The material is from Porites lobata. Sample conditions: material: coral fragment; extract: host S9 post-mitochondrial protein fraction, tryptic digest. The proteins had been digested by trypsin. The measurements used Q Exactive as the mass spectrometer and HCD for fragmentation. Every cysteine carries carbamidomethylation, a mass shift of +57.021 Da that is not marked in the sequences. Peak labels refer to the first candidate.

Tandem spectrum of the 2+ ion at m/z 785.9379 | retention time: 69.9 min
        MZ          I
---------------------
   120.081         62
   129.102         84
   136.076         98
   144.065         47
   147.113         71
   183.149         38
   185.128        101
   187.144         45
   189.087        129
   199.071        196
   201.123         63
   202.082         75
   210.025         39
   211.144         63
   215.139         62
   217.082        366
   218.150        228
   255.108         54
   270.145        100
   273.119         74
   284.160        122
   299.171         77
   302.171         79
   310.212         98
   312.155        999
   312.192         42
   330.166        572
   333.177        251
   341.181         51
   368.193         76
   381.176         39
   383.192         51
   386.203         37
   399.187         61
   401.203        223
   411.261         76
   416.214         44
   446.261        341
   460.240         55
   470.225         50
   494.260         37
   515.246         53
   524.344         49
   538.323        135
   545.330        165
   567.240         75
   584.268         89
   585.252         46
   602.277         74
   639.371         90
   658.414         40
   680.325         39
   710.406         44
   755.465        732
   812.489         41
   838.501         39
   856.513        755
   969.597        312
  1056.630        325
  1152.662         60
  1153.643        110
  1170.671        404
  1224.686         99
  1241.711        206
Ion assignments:
y1+ +K 147.113
y2+ +A 218.150
y3+ +D 333.177
y4+ +I 446.261
y5+ +V 545.330
y6+ +L 658.414
y7+ +P 755.465
y8+ +T 856.513
y9+ +I 969.597
y10+ +S 1056.630
y11+ +N 1170.671
y12+ +A 1241.711
b2+ +DT 217.082
b3+ +L 330.166
b4+ +A 401.203
b5+ +N 515.246
b6+ +S 602.277
y1-H2O+ 129.102
y2-NH3+ 201.123
y8-H2O+ 838.501
y11-H2O+ 1152.662
y11-NH3+ 1153.643
y12-NH3+ 1224.686
b2-H2O+ 199.071
b3-H2O+ 312.155
b4-H2O+ 383.192
b6-H2O+ 584.268
b6-NH3+ 585.252
a2+ 189.087
a3+ 302.171
int PL-CO 183.149
int LA 185.128
int TL-CO 187.144
int NS 202.082
int PL 211.144
int TL 215.139
int ANS-H2O 255.108
int ANS 273.119
int LAN 299.171
int PLV 310.212
int ITP 312.192
int LANS 386.203
int TPLV 411.261
int NSIT 416.214
int PLVID 538.323
Likeliest peptide: DTLANSITPLVIDAK
Confidence: 99%
Other contenders: nothing close
Modifications: none
Monoisotopic mass: 1569.8614 Da
Bond coverage: 13 of 14
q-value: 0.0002
Precursor neutral mass: 1569.861 Da